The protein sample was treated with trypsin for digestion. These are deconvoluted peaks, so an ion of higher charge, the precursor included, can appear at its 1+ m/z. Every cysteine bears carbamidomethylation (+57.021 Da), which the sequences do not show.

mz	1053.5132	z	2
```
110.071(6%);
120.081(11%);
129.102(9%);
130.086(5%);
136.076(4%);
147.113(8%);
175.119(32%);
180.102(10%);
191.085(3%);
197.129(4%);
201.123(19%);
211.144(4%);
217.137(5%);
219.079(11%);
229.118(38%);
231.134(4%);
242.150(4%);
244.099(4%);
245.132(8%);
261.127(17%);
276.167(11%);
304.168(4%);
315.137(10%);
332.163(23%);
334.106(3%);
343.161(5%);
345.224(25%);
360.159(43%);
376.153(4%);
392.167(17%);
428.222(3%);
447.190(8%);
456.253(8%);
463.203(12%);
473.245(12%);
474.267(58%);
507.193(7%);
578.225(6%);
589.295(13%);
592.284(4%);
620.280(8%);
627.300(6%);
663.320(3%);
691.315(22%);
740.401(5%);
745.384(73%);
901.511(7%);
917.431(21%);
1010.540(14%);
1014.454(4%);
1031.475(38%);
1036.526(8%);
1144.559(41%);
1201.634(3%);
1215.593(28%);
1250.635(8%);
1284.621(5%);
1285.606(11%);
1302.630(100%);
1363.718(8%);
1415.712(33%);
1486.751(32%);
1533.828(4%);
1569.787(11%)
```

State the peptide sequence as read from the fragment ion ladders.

Given a precursor m/z of 1053.5132 and a charge of 2+, the neutral mass equals 2105.012 Da.

y ladder from the C-terminus, baseline water + proton = 19.018:
y1 175.119: +156.101 = R
y3 345.224: +170.105 = a gap that could be A + V, or G + L/I
y4 474.267: +129.043 = E
y5 589.295: +115.028 = D
y(n) 745.384: +156.089 = a gap that could be R, or G + V
y(n) 917.431: +172.047 = a gap that could be D + G
y(n) 1031.475: +114.044 = N
y(n) 1144.559: +113.084 = L/I
y(n) 1215.593: +71.034 = A
y(n) 1302.630: +87.037 = S
y(n) 1415.712: +113.082 = L/I
y(n) 1486.751: +71.039 = A
From the last y ion to the intact peptide (MH+): 619.27 = an unassigned stretch

b ions: N-terminus first, starting mass one proton (1.007):
b2 229.118: +228.111 = a gap that could be D + L/I, or E + V, or M + P
b3 360.159: +131.041 = M
b4 473.245: +113.086 = L/I
b5 620.280: +147.035 = M(+15.99)
b6 691.315: +71.035 = A

Putting the steps together: [228.111]MLM[+15.9949]ALSALN[172.047][156.089]DE[170.105]R. This is not a full sequence. Any L could be I.

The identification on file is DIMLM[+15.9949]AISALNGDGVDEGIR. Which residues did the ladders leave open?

Gap 228.111 -> DI (228.111)
Gap 172.047 -> GD (172.048)
Gap 156.089 -> GV (156.090)
Gap 170.105 -> GI (170.106)
Peptide mass: 2105.013 Da (calculated).

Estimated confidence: secure, 99%
Fragment assignments: y1 175.119 | internal M[+15.9949]A-CO 191.085 | a2 201.123 | internal IM-CO 217.137 | internal M[+15.9949]A 219.079 | b2 229.118 | internal IM 245.132 | internal LM[+15.9949] 261.127 | a3 332.163 | y3 345.224 | b3 360.159 | internal MLM[+15.9949] 392.167 | y4-H2O 456.253 | internal MLM[+15.9949]A 463.203 | b4 473.245 | y4 474.267 | y5 589.295 | a5 592.284 | b5 620.280 | a6 663.320 | b6 691.315 | b7-CH4SO 740.401 | y7 745.384 | y9 917.431 | y10-NH3 1014.454 | y10 1031.475 | y11 1144.559 | y12 1215.593 | y13-H2O 1284.621 | y13-NH3 1285.606 | y13 1302.630 | y14 1415.712 | y15 1486.751 | y16-CH4SO 1569.787